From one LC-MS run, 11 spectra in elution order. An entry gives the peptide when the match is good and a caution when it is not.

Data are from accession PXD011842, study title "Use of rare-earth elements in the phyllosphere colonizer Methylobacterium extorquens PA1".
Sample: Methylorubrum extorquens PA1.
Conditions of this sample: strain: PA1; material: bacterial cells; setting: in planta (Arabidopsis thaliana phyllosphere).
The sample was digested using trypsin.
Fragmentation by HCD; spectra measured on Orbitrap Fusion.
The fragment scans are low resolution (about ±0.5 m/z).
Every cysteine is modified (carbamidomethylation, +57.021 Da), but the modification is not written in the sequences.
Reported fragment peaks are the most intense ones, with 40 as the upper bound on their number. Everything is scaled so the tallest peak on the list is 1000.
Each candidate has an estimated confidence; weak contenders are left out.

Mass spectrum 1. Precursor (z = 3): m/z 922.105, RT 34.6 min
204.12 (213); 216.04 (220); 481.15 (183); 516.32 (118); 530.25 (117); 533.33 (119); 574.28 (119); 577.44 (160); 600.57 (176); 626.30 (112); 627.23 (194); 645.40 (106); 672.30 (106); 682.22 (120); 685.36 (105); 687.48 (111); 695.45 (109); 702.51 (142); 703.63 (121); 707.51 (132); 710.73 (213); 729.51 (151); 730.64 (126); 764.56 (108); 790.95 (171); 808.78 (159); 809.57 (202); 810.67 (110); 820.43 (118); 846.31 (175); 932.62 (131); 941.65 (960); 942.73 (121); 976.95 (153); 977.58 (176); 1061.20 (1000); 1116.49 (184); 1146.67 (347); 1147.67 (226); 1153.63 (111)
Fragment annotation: 216.04 = b2, 516.32 = b6, 574.28 = y5, 577.44 = y11^2+, 626.30 = b7-H2O, 627.23 = b7-NH3, 685.36 = y6-NH3, 702.51 = y6, 764.56 = y15^2+, 932.62 = y19-H2O^2+, 941.65 = y19^2+, 976.95 = y20^2+, 1061.20 = y22^2+, 1153.63 = y11
Ranked matches:
- NTAGGDQPAAPGTVGAMN(+0.98)AAGHDQKLGEK: 85%
Taxon: Methylorubrum extorquens

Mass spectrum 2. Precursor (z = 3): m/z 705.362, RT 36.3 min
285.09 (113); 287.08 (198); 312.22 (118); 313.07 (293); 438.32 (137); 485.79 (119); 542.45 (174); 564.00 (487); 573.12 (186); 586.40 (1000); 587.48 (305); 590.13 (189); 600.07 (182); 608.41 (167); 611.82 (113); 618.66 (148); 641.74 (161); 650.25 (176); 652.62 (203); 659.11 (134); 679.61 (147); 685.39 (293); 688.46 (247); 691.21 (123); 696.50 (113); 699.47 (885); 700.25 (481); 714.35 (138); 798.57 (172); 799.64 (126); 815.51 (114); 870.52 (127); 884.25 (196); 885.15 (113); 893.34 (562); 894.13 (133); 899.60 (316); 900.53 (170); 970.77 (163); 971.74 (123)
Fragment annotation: 312.22 = b3-H2O, 573.12 = b11^2+, 586.40 = y5, 587.48 = y5 13C, 608.41 = b12^2+, 618.66 = b18^3+, 659.11 = b13^2+, 699.47 = y6, 798.57 = y7, 893.34 = y17^2+, 899.60 = y8, 900.53 = y8 13C, 970.77 = y9 or y19-NH3^2+
Ranked matches:
- (+43.01)-NGDPSKGETNTATVLPVKDK: 40%

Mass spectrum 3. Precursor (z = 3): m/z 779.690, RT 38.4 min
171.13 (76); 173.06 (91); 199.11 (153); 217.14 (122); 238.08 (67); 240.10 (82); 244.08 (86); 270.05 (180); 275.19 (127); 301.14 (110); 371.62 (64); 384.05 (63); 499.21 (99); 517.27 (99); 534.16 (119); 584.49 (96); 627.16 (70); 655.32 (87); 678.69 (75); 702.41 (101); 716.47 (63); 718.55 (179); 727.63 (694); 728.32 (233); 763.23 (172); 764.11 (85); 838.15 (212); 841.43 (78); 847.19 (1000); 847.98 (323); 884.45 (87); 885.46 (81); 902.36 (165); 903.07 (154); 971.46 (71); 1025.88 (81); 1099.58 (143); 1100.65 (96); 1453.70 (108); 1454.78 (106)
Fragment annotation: 199.11 = b2-H2O, 217.14 = b2, 275.19 = y2, 371.62 = b8^2+, 499.21 = b6-H2O, 517.27 = b6, 584.49 = y5, 627.16 = b7-H2O, 655.32 = y6, 718.55 = y15-H2O^2+, 727.63 = y15^2+, 763.23 = y16^2+, 838.15 = y18-H2O^2+, 847.19 = y18^2+, 884.45 = b10, 971.46 = y9, 1025.88 = y22^2+, 1099.58 = y11, 1100.65 = y11 13C, 1453.70 = y15, 1454.78 = y15 13C
Ranked matches:
- N(+0.98)TAGGDQPAAPGTVGAMNAAGHDQK: 99%
Taxon: Methylorubrum extorquens

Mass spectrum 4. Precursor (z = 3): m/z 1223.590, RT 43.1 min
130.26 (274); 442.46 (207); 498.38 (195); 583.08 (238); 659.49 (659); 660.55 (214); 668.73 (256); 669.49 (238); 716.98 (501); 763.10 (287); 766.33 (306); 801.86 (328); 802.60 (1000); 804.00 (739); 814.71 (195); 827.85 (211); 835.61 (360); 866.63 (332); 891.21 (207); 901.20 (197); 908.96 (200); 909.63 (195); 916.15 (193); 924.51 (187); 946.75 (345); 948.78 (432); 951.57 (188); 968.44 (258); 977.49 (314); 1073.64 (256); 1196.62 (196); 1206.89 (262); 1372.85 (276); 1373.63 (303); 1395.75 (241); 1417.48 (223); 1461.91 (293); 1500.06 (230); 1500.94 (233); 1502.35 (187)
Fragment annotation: nothing assigned
Ranked matches: unidentified

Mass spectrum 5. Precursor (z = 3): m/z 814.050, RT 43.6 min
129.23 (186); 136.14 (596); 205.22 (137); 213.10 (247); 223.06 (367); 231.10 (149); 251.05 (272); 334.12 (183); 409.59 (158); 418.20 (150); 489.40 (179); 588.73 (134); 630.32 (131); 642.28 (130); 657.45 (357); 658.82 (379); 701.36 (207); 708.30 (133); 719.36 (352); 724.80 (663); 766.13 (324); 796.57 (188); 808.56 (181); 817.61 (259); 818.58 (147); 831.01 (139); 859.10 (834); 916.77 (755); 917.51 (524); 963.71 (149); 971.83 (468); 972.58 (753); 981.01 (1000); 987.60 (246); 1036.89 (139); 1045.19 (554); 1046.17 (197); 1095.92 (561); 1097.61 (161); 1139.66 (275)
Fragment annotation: 129.23 = y1-H2O, 136.14 = imm(Y), 223.06 = a2, 231.10 = y2-NH3, 251.05 = b2, 334.12 = b3-H2O, 409.59 = y8^2+, 418.20 = y4, 489.40 = y5, 657.45 = y7, 658.82 = y13^2+, 708.30 = y14^2+, 766.13 = y15^2+, 817.61 = y8, 818.58 = y8 13C, 859.10 = y17^2+, 916.77 = y18^2+, 987.60 = y10, 1045.19 = y20^2+, 1095.92 = y21^2+
Ranked matches:
- YSTEQN(+0.98)GEDVNSKGICPAALGTK: 90%
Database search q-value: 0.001

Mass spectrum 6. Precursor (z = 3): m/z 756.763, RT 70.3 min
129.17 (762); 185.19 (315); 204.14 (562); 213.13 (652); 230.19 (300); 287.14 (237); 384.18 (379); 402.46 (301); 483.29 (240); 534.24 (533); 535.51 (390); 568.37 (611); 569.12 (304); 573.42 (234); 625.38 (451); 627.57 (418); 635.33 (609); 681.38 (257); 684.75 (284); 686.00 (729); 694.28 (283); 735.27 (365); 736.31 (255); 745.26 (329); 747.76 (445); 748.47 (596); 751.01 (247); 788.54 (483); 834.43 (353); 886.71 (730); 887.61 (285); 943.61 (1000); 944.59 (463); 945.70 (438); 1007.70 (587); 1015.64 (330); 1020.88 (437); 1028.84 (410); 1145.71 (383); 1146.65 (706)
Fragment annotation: 185.19 = a2, 213.13 = b2, 384.18 = b3, 534.24 = y4, 573.42 = y10^2+, 635.33 = y5, 684.75 = y12-H2O^2+, 694.28 = y12^2+, 748.47 = y6, 751.01 = precursor-H2O^3+, 886.71 = y16^2+, 1028.84 = y18^2+, 1145.71 = y10
Ranked matches:
- IVK(+43.01)LNDGVKLPDANITPVYR: 35%

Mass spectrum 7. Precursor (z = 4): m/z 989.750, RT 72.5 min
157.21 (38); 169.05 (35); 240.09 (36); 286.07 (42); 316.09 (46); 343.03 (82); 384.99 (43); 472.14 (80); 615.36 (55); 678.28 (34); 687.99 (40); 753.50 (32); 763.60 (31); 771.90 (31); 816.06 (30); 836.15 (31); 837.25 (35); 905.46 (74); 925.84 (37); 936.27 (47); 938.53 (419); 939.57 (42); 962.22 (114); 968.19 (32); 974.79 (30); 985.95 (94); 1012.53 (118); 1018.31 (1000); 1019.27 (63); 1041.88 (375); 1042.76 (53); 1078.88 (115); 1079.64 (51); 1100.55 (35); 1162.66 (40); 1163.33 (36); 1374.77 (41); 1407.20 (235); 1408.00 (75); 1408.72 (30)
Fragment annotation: 286.07 = b2, 343.03 = b3, 472.14 = b4, 678.28 = a6, 836.15 = y14^2+, 905.46 = b8, 936.27 = y16^2+, 938.53 = y8, 939.57 = y8 13C, 962.22 = y27^3+, 1018.31 = y29^3+, 1041.88 = y30^3+, 1407.20 = y26^2+
Ranked matches:
- (+43.01)-IEGESFQAPAAPSAGTSIAEKEAPNTEYKPLLPNQTR: 40%

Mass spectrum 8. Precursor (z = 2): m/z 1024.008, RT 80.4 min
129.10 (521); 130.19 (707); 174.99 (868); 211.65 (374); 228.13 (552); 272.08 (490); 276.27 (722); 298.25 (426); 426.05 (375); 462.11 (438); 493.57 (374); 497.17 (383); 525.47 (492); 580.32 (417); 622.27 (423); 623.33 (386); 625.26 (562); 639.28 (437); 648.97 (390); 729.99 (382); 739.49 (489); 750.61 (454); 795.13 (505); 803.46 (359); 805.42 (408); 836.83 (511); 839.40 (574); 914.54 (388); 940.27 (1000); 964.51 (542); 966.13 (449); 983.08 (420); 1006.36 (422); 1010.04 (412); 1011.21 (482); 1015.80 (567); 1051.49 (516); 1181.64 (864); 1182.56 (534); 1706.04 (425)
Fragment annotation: 129.10 = a2, 174.99 = y1, 228.13 = b3, 276.27 = y2, 462.11 = y4, 622.27 = b7-NH3, 625.26 = y5, 639.28 = b7, 839.40 = y7, 940.27 = y8, 1015.80 = precursor-NH3^2+, 1181.64 = y10, 1182.56 = y10 13C, 1706.04 = y15
Ranked matches:
- GVANPAEQVLQTVDYAN(+0.98)TR: 98%
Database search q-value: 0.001

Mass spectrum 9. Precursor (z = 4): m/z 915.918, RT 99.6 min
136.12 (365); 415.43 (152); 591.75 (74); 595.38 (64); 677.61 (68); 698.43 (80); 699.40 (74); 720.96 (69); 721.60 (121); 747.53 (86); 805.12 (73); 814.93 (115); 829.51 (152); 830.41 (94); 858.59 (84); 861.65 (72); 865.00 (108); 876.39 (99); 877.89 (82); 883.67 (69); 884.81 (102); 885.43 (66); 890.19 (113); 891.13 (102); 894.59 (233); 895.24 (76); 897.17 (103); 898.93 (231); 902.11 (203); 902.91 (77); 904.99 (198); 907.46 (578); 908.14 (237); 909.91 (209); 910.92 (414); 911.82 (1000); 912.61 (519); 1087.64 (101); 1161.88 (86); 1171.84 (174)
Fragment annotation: nothing assigned
Ranked matches: no peptide assigned

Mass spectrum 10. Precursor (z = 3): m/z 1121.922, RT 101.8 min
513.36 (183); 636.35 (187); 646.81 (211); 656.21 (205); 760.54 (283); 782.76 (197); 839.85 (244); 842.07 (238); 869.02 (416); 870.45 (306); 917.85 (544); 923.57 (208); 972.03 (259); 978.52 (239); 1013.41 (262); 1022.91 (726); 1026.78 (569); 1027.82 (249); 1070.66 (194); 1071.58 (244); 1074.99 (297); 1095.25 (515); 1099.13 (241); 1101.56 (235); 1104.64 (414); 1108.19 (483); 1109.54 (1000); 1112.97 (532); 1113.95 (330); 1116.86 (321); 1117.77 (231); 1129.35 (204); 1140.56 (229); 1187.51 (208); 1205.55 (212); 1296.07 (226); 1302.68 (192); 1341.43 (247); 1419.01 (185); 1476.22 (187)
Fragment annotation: 760.54 = y6, 869.02 = b24^3+, 917.85 = y16^2+, 978.52 = b18^2+, 1022.91 = y18^2+, 1026.78 = y8 or y27^3+, 1112.97 = b21^2+, 1302.68 = b24^2+ or b12-NH3, 1419.01 = y25^2+
Ranked matches:
- NGDKLATELDYVPLPDN(+0.98)VVGLIHEEWKGIK: 30%
- N(+0.98)GDKLATELDYVPLPDNVVGLIHEEWKGIK: 20%

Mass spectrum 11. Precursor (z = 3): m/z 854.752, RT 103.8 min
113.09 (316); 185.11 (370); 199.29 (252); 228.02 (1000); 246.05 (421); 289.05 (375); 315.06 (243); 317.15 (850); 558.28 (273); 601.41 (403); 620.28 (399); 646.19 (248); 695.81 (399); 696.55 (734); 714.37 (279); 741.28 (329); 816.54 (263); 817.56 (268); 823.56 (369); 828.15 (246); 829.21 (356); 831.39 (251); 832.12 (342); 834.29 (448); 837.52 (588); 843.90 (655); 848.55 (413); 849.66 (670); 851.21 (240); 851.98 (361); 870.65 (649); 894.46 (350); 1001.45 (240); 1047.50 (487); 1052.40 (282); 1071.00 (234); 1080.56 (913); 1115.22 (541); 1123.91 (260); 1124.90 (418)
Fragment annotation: 228.02 = b2-H2O, 246.05 = b2, 289.05 = a3, 317.15 = b3, 558.28 = y4, 620.28 = b12^2+, 646.19 = b7-NH3, 828.15 = y14-H2O^2+, 1001.45 = y17^2+, 1047.50 = y9, 1071.00 = y19-H2O^2+, 1123.91 = y20^2+
Ranked matches:
- (+43.01)-SDASGTTNIFTTYLSSVSEPWKK: 40%